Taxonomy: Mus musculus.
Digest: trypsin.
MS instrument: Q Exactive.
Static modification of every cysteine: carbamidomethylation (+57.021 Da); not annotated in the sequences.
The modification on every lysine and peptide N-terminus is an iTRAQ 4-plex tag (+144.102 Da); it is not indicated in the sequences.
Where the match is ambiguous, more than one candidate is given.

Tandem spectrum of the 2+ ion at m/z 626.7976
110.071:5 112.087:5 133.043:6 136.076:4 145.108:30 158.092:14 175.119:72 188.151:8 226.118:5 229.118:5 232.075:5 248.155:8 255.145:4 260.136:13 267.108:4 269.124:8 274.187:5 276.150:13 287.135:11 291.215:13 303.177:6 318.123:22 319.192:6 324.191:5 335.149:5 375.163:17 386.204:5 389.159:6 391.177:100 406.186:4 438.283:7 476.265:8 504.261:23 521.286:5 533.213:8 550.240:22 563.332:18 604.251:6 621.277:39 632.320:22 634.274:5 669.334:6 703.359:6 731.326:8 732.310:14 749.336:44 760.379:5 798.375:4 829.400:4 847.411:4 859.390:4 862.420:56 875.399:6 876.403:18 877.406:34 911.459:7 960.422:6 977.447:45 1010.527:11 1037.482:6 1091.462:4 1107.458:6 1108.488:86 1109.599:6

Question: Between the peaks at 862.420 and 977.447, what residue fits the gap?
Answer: Gap: 115.027 | Match: aspartate (D) | Residue mass: 115.027

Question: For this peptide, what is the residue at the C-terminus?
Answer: R, arginine.

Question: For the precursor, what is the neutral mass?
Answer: It is 1251.581 Da, since (m/z − 1.00728) × 2 gives that value.

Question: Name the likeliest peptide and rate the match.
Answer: MDIQAGSACR
Posterior probability: 99%
Other candidates: -

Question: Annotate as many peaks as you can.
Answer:
* 112.087 = Imm-R-NH3
* 133.043 = Imm-C(cam)
* 145.108 = whole tag
* 158.092 = y1-NH3
* 175.119 = y1
* 229.118 = int(DI)
* 232.075 = int(AC)
* 248.155 = a1
* 267.108 = y5-NH3 2+
* 276.150 = b1
* 287.135 = int(AGSA)
* 318.123 = y2-NH3
* 335.149 = y2
* 389.159 = y3-NH3
* 391.177 = b2
* 406.186 = y3
* 476.265 = a3
* 504.261 = b3
* 533.213 = y5-NH3
* 550.240 = y5
* 604.251 = y6-NH3
* 621.277 = y6
* 632.320 = b4
* 703.359 = b5
* 731.326 = y7-H2O
* 732.310 = y7-NH3
* 749.336 = y7
* 760.379 = b6
* 829.400 = b7-H2O
* 847.411 = b7
* 862.420 = y8
* 960.422 = y9-NH3
* 977.447 = y9

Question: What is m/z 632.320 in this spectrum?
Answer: m/z 632.320: b4, the first 4 residues (MDIQ), charge 1+.